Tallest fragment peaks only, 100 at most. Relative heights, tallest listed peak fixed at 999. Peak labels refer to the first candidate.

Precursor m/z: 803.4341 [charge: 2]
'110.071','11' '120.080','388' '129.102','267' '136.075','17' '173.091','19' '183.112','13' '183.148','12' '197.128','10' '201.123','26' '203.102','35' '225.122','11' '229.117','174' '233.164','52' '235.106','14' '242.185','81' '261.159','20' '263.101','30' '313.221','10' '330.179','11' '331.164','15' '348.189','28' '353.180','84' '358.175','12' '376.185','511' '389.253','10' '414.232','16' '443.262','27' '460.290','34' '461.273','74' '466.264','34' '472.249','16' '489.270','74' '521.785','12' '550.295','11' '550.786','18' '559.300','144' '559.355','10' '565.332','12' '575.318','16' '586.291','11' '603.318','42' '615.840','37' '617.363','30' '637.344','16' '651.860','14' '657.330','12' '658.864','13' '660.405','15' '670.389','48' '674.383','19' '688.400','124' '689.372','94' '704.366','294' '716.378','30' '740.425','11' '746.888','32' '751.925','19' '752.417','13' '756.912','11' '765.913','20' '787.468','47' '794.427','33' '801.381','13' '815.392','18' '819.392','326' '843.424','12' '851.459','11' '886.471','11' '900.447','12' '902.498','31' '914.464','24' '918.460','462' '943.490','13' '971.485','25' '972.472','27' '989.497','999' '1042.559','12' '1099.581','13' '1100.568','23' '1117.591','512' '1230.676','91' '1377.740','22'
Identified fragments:
  603.32 y6
  704.37 y7 +T
  819.39 y8 +D
  918.46 y9 +V
  989.50 y10 +A
  1230.68 y12 +LK
  615.84 y12++
  1377.74 y13 +F
  689.37 y13++
  746.89 y14++ +D
  229.12 b2 +LD
  376.19 b3 +F
  489.27 b4 +L
  617.36 b5 +K
  688.40 b6 +A
  787.47 b7 +V
  902.50 b8 +D
  1117.59 b10 +TN
  559.30 b10++
  637.34 b11++ +R
  716.38 b13++ +AS
  765.91 b14++ +V
  472.25 y5-NH3
  586.29 y6-NH3
  801.38 y8-H2O
  900.45 y9-H2O
  971.49 y10-H2O
  972.47 y10-NH3
  358.18 b3-H2O
  670.39 b6-H2O
  1099.58 b10-H2O
  550.30 b10-H2O++
  550.79 b10-NH3++
  756.91 b14-H2O++
  201.12 a2
  348.19 a3
  461.27 a4
  660.41 a6
  794.43 prec-H2O++
  233.16 internal FL-CO
  235.11 internal DF-CO
  242.19 internal LK
  261.16 internal FL
  263.10 internal DF
  313.22 internal LKA
  389.25 internal FLK
  414.23 internal KAVD
  460.29 internal FLKA
  120.08 imm. F
Peptide: LDFLKAVDTNRASVG - 0.99
Monoisotopic mass: 1604.8522 Da
Mass error: +0.9 ppm
Bonds covered: 13 of 14
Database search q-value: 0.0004
Protein: Plexin domain-containing protein 2 (PLXDC2, Q6UX71)
Stretches of unproven order: A12-S13

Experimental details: The sample was sourced from Homo sapiens. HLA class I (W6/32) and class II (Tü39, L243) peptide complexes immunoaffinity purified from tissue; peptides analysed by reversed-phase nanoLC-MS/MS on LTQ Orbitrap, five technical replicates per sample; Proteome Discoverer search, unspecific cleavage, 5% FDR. The peptides were measured without protease digestion. MS instrument: LTQ Orbitrap | fragmentation: HCD.